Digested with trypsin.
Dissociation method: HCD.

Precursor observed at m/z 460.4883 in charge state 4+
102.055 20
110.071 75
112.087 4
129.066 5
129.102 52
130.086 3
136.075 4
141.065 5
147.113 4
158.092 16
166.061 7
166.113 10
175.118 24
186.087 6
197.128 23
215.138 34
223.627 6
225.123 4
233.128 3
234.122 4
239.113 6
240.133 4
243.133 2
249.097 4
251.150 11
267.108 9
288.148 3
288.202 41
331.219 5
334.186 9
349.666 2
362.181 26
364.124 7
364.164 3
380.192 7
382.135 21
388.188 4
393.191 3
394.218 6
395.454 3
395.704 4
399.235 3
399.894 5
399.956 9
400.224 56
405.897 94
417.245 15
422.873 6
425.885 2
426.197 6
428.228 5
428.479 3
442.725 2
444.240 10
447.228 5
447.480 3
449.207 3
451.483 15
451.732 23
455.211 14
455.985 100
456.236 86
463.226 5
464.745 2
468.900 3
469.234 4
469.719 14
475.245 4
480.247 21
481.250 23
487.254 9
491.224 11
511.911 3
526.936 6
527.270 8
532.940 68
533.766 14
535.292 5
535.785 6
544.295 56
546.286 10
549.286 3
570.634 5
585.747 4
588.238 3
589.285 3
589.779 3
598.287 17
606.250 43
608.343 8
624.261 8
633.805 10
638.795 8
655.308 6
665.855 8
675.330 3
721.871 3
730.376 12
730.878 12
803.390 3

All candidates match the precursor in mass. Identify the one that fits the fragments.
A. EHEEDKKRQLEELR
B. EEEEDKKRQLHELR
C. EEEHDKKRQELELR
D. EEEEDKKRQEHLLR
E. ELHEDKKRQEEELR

E = ELHEDKKRQEEELR. Matches (b and y ions) = 7 for A, 4 for B, 6 for C, 3 for D and 19 for E.

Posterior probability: 0.99
Peak identities: 102.055 (a1) | 110.071 (imm. H) | 112.087 (imm. R-NH3) | 158.092 (y1-NH3) | 175.118 (y1) | 215.138 (a2) | 225.123 (b2-H2O) | 239.113 (internal HE-CO) | 243.133 (b2) | 249.097 (internal HE-H2O) | 251.150 (internal LH) | 267.108 (internal HE) | 288.202 (y2) | 362.181 (b3-H2O) | 364.124 (internal HED-H2O) | 380.192 (b3) | 382.135 (internal HED) | 393.191 (y6-H2O^2+) | 399.235 (y3-H2O) | 399.956 (y12^4+) | 405.897 (y9^3+) | 417.245 (y3) | 428.228 (y13^4+) | 428.479 (y13^4+ isotope) | 444.240 (y10^3+) | 455.985 (prec-H2O^4+) | 456.236 (prec-NH3^4+) | 480.247 (y7^2+) | 487.254 (y11^3+) | 491.224 (b4-H2O) | 532.940 (y12^3+) | 535.292 (y8-H2O^2+) | 535.785 (y8-NH3^2+) | 544.295 (y8^2+) | 546.286 (y4) | 570.634 (y13^3+) | 606.250 (b5-H2O) | 608.343 (y9^2+) | 624.261 (b5) | 665.855 (y10^2+) | 675.330 (y5) | 730.376 (y11^2+) | 730.878 (y11^2+ isotope) | 803.390 (y6)